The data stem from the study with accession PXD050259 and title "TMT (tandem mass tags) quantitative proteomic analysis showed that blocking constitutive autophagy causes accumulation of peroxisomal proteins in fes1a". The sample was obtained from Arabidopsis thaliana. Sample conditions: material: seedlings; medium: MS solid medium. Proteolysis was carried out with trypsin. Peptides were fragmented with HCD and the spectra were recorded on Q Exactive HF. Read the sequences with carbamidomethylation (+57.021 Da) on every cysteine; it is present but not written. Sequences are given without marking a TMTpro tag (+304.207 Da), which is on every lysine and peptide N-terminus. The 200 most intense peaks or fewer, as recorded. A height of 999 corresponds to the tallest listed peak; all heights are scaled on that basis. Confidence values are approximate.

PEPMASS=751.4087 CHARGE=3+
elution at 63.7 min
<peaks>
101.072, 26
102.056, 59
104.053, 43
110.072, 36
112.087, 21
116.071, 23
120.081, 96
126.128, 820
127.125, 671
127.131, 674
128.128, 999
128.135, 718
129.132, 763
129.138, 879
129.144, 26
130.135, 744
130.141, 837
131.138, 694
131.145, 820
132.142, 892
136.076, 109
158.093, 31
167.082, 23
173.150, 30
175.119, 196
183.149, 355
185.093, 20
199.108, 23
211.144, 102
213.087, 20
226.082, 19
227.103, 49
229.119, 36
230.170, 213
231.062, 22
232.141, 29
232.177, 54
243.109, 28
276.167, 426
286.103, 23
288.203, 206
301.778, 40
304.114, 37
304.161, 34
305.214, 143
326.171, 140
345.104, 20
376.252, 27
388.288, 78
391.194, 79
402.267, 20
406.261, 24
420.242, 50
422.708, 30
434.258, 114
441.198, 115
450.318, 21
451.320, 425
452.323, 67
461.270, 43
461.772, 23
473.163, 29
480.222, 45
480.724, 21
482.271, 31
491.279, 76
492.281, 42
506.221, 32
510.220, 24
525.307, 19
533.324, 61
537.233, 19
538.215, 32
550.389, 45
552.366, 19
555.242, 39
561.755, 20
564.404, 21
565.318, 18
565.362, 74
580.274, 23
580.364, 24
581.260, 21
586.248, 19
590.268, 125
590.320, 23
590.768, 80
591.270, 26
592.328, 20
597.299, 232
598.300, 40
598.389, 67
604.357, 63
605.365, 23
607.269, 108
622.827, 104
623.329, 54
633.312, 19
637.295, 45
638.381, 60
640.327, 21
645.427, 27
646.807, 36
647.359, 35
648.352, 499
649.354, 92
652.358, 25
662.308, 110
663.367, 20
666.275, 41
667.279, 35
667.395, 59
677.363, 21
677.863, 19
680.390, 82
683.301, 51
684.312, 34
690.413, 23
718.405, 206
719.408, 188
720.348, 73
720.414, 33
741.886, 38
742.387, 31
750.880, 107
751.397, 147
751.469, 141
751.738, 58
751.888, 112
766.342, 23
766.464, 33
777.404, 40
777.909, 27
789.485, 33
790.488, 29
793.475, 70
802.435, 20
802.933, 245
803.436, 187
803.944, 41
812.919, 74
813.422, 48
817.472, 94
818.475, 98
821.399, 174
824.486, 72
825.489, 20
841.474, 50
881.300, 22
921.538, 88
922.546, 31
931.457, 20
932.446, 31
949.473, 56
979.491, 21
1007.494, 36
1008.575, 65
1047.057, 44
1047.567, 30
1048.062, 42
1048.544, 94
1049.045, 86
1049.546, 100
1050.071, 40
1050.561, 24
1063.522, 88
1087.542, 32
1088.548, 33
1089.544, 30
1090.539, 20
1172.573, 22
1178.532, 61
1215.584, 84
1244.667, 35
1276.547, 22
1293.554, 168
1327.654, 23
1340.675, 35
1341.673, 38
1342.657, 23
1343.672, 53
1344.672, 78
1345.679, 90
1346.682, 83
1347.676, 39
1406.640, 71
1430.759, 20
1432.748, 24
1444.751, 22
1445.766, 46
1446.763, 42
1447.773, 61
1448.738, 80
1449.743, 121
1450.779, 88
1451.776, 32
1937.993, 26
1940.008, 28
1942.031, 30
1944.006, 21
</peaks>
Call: EVDPLRDDSPPEFK (99%)
Modifications: only the fixed ones
Calculated monoisotopic mass: 2251.1982 Da
Order not fixed by the main ion series: P4-D7, P11-E12
Annotated peaks: 102.056 -> imm(E) | 112.087 -> imm(R-NH3) | 120.081 -> imm(F) | 126.128 -> tag reporter | 127.125 -> tag reporter | 127.131 -> tag reporter | 128.128 -> tag reporter | 128.135 -> tag reporter | 129.132 -> tag reporter | 129.138 -> tag reporter | 129.144 -> tag reporter | 130.135 -> tag reporter | 130.141 -> tag reporter | 131.138 -> tag reporter | 131.145 -> tag reporter | 132.142 -> tag reporter | 305.214 -> intact tag | 326.171 -> internal DPL | 406.261 -> a1 | 434.258 -> b1 | 451.320 -> y1 | 452.323 -> y1 isotope | 461.270 -> y5++ | 461.772 -> y5++ isotope | 482.271 -> internal DPLR | 533.324 -> b2 | 565.318 -> b7++ | 597.299 -> internal PLRDD | 598.300 -> internal PLRDD isotope | 598.389 -> y2 | 622.827 -> b8++ | 623.329 -> b8++ isotope | 648.352 -> b3 | 649.354 -> b3 isotope | 802.933 -> y11++ | 803.436 -> y11++ isotope | 803.944 -> y11++ 2nd isotope | 824.486 -> y4 | 825.489 -> y4 isotope | 921.538 -> y5 | 922.546 -> y5 isotope | 1008.575 -> y6
Probable second peptide in the scan: GYLPEGFEER [z=2] - 175.119 -> y1 | 304.161 -> y2 | 580.274 -> y4 | 637.295 -> y5 | 638.381 -> b3 | 766.342 -> y6